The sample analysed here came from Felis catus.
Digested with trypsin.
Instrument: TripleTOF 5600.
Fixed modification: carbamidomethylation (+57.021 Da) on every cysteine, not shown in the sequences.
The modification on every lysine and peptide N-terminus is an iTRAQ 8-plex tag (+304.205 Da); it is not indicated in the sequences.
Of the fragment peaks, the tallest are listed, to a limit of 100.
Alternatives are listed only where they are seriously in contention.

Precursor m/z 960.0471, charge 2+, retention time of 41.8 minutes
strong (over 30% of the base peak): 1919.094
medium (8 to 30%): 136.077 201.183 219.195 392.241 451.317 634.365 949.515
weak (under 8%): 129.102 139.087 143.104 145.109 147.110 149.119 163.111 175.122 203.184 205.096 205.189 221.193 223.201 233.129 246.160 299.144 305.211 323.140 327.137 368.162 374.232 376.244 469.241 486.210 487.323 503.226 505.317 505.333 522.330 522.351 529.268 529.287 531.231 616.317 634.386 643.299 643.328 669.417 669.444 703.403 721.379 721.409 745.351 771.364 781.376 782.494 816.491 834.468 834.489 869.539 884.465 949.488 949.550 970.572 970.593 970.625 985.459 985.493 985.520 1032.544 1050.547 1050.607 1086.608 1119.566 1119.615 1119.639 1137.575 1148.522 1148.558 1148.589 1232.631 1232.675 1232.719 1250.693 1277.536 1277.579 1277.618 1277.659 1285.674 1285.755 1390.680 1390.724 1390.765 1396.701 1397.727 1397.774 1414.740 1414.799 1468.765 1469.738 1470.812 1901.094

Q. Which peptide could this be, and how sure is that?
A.
1. SLESLDTSLFAK, probability 99%

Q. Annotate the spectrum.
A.
305.211 cleaved tag
392.241 b1
451.317 y1
487.323 b2-H2O
505.333 b2
522.351 y2
634.365 b3
669.417 y3
703.403 b4-H2O
721.409 b4
782.494 y4
816.491 b5-H2O
834.489 b5
869.539 y5
949.515 b6
970.593 y6
1032.544 b7-H2O
1050.547 b7
1119.566 b8-H2O
1137.575 b8
1232.675 b9-H2O
1250.693 b9
1285.755 y9
1397.727 b10
1414.799 y10
1468.765 b11
1919.094 precursor

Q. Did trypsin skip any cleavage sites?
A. There are none.

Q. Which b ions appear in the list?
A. b1, b2, b3, b4, b5, b6, b7, b8, b9, b10 and b11.

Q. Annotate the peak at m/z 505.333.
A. The ion observed at m/z 505.333 is b2. It represents the first 2 residues (SL), charge 1+.